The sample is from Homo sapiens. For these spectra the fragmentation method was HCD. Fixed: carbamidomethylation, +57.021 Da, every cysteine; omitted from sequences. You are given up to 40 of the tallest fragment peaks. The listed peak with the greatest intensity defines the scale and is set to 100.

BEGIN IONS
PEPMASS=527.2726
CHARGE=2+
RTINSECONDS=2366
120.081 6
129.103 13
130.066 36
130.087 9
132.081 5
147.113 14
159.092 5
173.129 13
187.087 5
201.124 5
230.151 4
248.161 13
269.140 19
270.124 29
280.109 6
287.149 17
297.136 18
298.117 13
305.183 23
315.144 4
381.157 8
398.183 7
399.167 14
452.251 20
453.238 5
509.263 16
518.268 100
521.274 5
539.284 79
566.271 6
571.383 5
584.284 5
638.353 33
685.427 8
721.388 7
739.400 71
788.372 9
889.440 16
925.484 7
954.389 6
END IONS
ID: QWTVSFGTK, 99%
Modifications: none; Chemical formula: C49H72N12O14; Calculated mass: 1052.5291 Da; Precursor mass error: +1.5 ppm; Bond coverage: 8 of 8; Protein match: Transmembrane protease serine 11A (TMPRSS11A, Q6ZMR5); Protein's organism: Homo sapiens; Order taken from the database: none
Peak annotations: immonium F (120.081), y1-H2O (129.103), y1-NH3 (130.087), y1 (147.113), immonium W (159.092), internal-TV-CO (173.129), internal-TV (201.124), y2-H2O (230.151), y2 (248.161), a2 (287.149), b2-H2O (297.136), b2-NH3 (298.117), y3 (305.183), b2 (315.144), b3-H2O (398.183), b3-NH3 (399.167), y4 (452.251), precursor-H2O++ (518.268), y5-H2O (521.274), y5 (539.284), b5-H2O (584.284), y6 (638.353), y7-H2O (721.388), y7 (739.400), b7-H2O (788.372), y8 (925.484)